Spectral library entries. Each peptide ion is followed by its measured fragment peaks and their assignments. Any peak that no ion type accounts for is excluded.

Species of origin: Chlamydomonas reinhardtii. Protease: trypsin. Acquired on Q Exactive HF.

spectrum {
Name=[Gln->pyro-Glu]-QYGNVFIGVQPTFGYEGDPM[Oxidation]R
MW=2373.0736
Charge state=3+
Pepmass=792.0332
       MZ  Relative       Ion
  157.097        63 internal GV
  171.112        91 internal IG
  172.071        82 internal GN
  175.119        93        y1
  181.098        50 internal PT-H2O
  199.109        38 internal PT
  226.118       101 internal QP
  233.164        68 internal FI-CO
  247.107        52        a2
  261.159        68 internal FI
  275.102        93        b2
  285.154        70 internal GVQ
  318.180        74 internal FIG
  355.208       290  y3-CH4SO
  417.248        44 internal VFIG
  419.208       392        y3
  446.166       263        b4
  517.238       126        a5
  527.255        65  y5-CH4SO
  545.234       999        b5
  591.255       136        y5
  643.278       102     y11++
  656.299        72  y6-CH4SO
  675.280        59    b6-NH3
  692.302       145        b6
  720.295       127        y6
  819.359        68  y7-CH4SO
  862.400        57        b8
  876.380       196  y8-CH4SO
  940.379       240        y8
 1023.451       154  y9-CH4SO
 1087.449       134        y9
 1124.493        59 y10-CH4SO
 1188.491        54       y10
 1221.550       434 y11-CH4SO
 1267.537        77   y11-H2O
 1285.551       331       y11
}
Confidence: secure

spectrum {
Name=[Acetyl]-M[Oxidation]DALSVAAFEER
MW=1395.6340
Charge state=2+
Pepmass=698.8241
       MZ  Relative       Ion
  162.058        30        a1
  175.118       139        y1
  187.071        29 internal DA
  190.053       452        b1
  201.123        15 internal LS
  219.112        10 internal AF
  241.080        28  b2-CH4SO
  272.160        11 internal ALS
  277.118        12 internal FE
  287.069        26    b2-H2O
  287.134        17    y2-NH3
  290.148        11 internal AAF
  300.155        16 internal DAL
  304.161       137        y2
  305.079       782        b2
  312.118        24  b3-CH4SO
  348.121        73        a3
  358.106        24    b3-H2O
  376.116       648        b3
  419.192        12 internal AAFE
  433.204        65        y3
  489.201        89        b4
  558.222        57    b5-H2O
  563.247        23    y4-NH3
  576.233        33        b5
  580.271       123        y4
  651.308       209        y5
  657.291        38    b6-H2O
  705.324        19    y6-NH3
  722.346       510        y6
  821.414       277        y7
  890.435        29    y8-H2O
  908.446       999        y8
 1003.515        36    y9-H2O
 1021.530       481        y9
 1092.565        99       y10
 1207.594       224       y11
}
Confidence: secure

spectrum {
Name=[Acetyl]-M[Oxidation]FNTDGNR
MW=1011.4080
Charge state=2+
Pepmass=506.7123
       MZ  Relative       Ion
  158.092       114    y1-NH3
  162.059        87        a1
  175.119       571        y1
  190.053       999        b1
  262.118       106 internal FN
  272.135       324    y2-NH3
  289.162       586        y2
  346.182       850        y3
  461.210       190        y4
  562.257       459        y5
  659.272       264    y6-NH3
  676.297       508        y6
  806.341       264    y7-NH3
  823.366       951        y7
}
Confidence: secure